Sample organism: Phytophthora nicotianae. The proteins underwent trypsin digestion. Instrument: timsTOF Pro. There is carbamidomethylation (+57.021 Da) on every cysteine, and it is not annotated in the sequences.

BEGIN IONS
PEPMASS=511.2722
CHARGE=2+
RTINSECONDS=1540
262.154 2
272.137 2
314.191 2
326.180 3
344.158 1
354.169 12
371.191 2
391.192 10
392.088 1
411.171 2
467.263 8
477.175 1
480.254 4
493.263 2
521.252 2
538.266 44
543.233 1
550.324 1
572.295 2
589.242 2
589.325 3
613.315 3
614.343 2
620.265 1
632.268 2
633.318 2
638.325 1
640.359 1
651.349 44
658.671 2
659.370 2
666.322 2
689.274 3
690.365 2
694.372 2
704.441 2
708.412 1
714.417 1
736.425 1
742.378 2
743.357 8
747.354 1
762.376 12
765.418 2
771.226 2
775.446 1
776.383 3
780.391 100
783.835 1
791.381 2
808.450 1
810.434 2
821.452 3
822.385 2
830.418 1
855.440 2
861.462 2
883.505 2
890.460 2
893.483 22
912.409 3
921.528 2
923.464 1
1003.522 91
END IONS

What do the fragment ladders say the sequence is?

With a charge of 2+, the precursor at m/z 511.2722 amounts to 1020.530 Da as a neutral molecule.

y series, read from the C-terminus, starting from water plus a proton (19.018):
y2 262.154: +243.136 = a gap that may be D + K, or R + S (this step gives no order)
y3 391.192: +129.038 = E
y4 538.266: +147.074 = F
y5 651.349: +113.083 = L/I
y6 780.391: +129.042 = E
y7 893.483: +113.092 = L/I
Step from the last y ion to MH+: 128.05 = Q

So far the sequence reads QLELFE(243.136 Da), with masses in place of the unread parts. L is written for L/I.

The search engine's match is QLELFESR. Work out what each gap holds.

- SR: calculated 243.133, observed 243.136
The whole peptide comes to 1020.524 Da, against 1020.530 measured.

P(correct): 99%
Peaks accounted for: 262.154 y2 | 326.180 y5²⁺ | 354.169 b3-NH3 | 371.191 b3 | 391.192 y3 | 538.266 y4 | 651.349 y5 | 742.378 b6-H2O | 743.357 b6-NH3 | 762.376 y6-H2O | 780.391 y6 | 893.483 y7